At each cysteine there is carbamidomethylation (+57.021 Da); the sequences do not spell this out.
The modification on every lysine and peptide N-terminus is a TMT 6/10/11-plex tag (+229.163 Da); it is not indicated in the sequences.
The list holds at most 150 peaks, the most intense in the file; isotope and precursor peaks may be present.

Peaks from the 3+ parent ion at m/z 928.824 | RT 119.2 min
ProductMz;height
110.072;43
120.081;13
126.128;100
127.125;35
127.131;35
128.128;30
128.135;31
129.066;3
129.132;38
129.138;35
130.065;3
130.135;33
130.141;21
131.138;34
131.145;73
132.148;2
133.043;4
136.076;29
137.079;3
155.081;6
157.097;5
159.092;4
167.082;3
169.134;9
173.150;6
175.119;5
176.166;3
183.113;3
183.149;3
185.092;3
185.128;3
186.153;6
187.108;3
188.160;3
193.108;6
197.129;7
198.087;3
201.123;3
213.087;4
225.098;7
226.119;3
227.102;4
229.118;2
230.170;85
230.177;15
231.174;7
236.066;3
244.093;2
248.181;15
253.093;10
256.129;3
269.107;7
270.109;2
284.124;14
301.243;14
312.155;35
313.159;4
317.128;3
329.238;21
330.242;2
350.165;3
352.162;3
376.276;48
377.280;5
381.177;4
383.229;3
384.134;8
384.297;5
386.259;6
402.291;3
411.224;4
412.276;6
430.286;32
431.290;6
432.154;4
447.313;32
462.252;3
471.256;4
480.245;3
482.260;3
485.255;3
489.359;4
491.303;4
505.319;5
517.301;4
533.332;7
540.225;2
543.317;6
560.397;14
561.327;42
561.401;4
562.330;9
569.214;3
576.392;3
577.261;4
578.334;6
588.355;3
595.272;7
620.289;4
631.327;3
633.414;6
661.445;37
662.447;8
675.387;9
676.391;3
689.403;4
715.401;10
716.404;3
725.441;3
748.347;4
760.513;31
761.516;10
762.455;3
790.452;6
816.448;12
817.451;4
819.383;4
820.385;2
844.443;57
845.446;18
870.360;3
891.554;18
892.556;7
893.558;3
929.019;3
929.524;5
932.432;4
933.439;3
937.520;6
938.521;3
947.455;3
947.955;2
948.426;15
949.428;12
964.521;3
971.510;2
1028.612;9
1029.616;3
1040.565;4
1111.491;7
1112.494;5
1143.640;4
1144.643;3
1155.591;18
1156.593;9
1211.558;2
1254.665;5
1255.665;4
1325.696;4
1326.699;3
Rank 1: VTMPGEPVDVACGVDHMVTLAK
Posterior probability: 99%
Mods: only the fixed ones
Chemical formula: C115[13C]8H204N28[15N]2O36S3
Monoisotopic mass: 2783.4426 Da
Explained intensity: 80%
Bonds covered: 17 of 21
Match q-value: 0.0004
Protein: RCC1-like G exchanging factor-like protein (RCC1L, Q96I51)
Order not shown by the fragments: P4-G5, P7-V8, C12-V14
Assigned peaks:
m/z 110.072: H immonium
m/z 126.128: reporter
m/z 127.125: reporter
m/z 127.131: reporter
m/z 128.128: reporter
m/z 128.135: reporter
m/z 129.132: reporter
m/z 129.138: reporter
m/z 130.135: reporter
m/z 130.141: reporter
m/z 131.138: reporter
m/z 131.145: reporter
m/z 132.148: reporter iso1
m/z 133.043: C(cam) immonium
m/z 155.081: int. PG
m/z 157.097: int. GV
m/z 169.134: int. PV-CO
m/z 183.113: int. VT-H2O
m/z 185.128: int. LA
m/z 197.129: int. PV
m/z 201.123: int. VT
m/z 225.098: int. DH-CO
m/z 227.102: int. EP
m/z 230.170: cleaved tag
m/z 231.174: cleaved tag iso1
m/z 253.093: int. DH
m/z 269.107: int. HM
m/z 270.109: int. HM iso1
m/z 284.124: int. PGE
m/z 301.243: a1
m/z 312.155: int. PVD
m/z 313.159: int. PVD iso1
m/z 317.128: int. CGV
m/z 329.238: b1
m/z 330.242: b1 iso1
m/z 352.162: int. VDH
m/z 376.276: y1
m/z 377.280: y1 iso1
m/z 381.177: int. PGEP
m/z 384.134: int. DHM
m/z 402.291: a2
m/z 411.224: int. PVDV
m/z 412.276: b2-H2O
m/z 430.286: b2
m/z 431.290: b2 iso1
m/z 432.154: int. CGVD
m/z 447.313: y2
m/z 480.245: int. PGEPV
m/z 482.260: int. PVDVA
m/z 533.332: a3
m/z 543.317: b3-H2O
m/z 560.397: y3
m/z 561.327: b3
m/z 561.401: y3 iso1
m/z 562.330: b3 iso1
m/z 595.272: int. PGEPVD
m/z 661.445: y4
m/z 662.447: y4 iso1
m/z 715.401: b5
m/z 716.404: b5 iso1
m/z 760.513: y5
m/z 761.516: y5 iso1
m/z 816.448: a6
m/z 817.451: a6 iso1
m/z 844.443: b6
m/z 845.446: b6 iso1
m/z 891.554: y6
m/z 892.556: y6 iso1
m/z 893.558: y6 iso2
m/z 947.455: b16^2+
m/z 947.955: b16^2+ iso1
m/z 1028.612: y7
m/z 1029.616: y7 iso1
m/z 1040.565: b8
m/z 1143.640: y8
m/z 1144.643: y8 iso1
m/z 1155.591: b9
m/z 1156.593: b9 iso1
m/z 1254.665: b10
m/z 1255.665: b10 iso1
m/z 1325.696: b11
m/z 1326.699: b11 iso1

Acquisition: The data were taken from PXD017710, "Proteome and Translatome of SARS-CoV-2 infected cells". Material from Homo sapiens was analysed. Enzymatic digestion was performed using trypsin. Data were collected with HCD fragmentation on Q Exactive HF.